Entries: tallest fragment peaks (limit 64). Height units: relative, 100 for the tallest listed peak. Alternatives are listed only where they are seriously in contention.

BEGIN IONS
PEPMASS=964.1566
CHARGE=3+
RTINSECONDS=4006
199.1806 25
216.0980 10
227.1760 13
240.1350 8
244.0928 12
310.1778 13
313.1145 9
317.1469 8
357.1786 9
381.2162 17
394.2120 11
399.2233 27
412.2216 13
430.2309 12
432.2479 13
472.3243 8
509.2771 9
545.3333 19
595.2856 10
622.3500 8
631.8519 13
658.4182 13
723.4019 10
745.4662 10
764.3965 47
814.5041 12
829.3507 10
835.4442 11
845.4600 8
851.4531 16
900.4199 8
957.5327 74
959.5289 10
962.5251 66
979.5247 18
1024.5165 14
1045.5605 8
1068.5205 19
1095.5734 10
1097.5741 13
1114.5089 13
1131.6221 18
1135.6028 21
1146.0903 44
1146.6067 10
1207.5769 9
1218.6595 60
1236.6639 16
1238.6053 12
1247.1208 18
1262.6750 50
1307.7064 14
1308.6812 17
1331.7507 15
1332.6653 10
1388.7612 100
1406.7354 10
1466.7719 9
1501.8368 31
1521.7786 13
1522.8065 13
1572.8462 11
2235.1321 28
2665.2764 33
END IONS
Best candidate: LLD(+57.02)ASVVGQEHYDVATGVQQTLQAYK (prob. 0.90)
Elemental formula: C127H200N34O43
Matched intensity: 39%
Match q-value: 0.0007
Taxon: Candida albicans
Stretches of unproven order: A4-V6, G8-Y12, D13-V14, G17-V18, Y25-K26
Peak assignments: 199.18 a2, 227.18 b2, 310.18 y2, 357.18 internal LD(+57.02)A, 381.22 y3, 399.22 b3, 509.28 y4, 595.29 b11-NH3 2+, 622.35 y5, 723.40 y6, 851.45 y7, 979.52 y8, 1068.52 y19 2+, 1135.60 y10, 1218.66 y11-H2O, 1236.66 y11, 1247.12 b23-NH3 2+, 1307.71 y12, 1332.67 y24 2+, 1388.76 y13-H2O, 1521.78 y14, 2235.13 y20

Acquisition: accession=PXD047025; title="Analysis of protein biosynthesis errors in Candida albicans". The sample derives from Candida albicans. Glass-bead lysis, then 12% SDS-PAGE with 8 gel fractions per lane and in-gel tryptic digestion. C18 nanoLC with a 92 min gradient on a Q Exactive, DDA top-10 HCD. Reinjections used exclusion lists of the most abundant peptides. The sample: strain: T0; genotype: wild type; material: cells; medium: YPD; time: exponential phase (OD 1.0-1.5). Enzyme used for proteolysis: trypsin. Instrument of acquisition: Q Exactive.